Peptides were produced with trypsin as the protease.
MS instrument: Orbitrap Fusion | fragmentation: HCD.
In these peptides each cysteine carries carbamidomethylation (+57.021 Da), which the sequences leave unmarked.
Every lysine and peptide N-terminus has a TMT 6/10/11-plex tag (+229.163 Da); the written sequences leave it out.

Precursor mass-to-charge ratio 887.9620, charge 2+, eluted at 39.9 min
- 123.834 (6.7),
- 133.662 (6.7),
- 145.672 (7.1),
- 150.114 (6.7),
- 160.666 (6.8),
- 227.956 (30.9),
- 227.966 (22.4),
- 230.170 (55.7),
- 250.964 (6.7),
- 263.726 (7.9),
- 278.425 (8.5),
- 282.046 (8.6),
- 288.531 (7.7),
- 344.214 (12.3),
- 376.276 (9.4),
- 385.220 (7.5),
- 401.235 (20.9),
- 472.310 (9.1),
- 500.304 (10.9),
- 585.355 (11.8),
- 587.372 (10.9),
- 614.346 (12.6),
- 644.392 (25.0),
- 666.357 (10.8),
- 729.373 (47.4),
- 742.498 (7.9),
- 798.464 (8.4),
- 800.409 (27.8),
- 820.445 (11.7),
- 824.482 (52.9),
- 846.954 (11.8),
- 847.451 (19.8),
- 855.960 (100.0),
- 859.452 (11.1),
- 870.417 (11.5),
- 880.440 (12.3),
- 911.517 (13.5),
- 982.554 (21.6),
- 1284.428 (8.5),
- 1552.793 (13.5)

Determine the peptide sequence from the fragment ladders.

The precursor is at m/z 887.9620, its charge is 2+, and its neutral mass is 1773.909 Da.

y ladder, starting at 19.018 for water plus a proton, read from the C-terminus:
y1 376.276: +357.258 = K(+229.16)
y3 587.372: +211.096 = a gap consistent with N + P
y4 644.392: +57.020 = G
Last y ion to whole peptide (MH+): 1130.52 = a stretch that the mass alone does not identify

b fragments, read from the N-terminus, starting with one proton (1.007):
b1 344.214: +343.207 = N with the terminal +229.16
b2 401.235: +57.021 = G
b3 500.304: +99.069 = V
b4 614.346: +114.042 = N
b5 729.373: +115.027 = D
b6 800.409: +71.036 = A

Given the precursor mass, the b ion at 800.409 and the y ion at 644.392 break bonds that are 331.12 apart: a stretch that the mass alone does not identify

Reading, N- to C-terminus: NGVNDA(331.12 Da)G(211.096 Da)K (unresolved stretches are given as masses).

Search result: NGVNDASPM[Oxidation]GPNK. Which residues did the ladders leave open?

- SPM[Oxidation]: calculated 331.120, observed 331.12
- PN: calculated 211.096, observed 211.096
The peptide's calculated mass is 1773.909 Da.

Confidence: 99%
Assignments: y1 = 376.276, y3 = 587.372, y4 = 644.392, b1 = 344.214, b2 = 401.235, b3 = 500.304, b4 = 614.346, b5 = 729.373, b6 = 800.409, y6-CH4SO = 824.482, y7-CH4SO = 911.517, y8-CH4SO = 982.554, b7-NH3 = 870.417, a3 = 472.310, prec-CH4SO++ = 855.960, cleaved tag = 230.170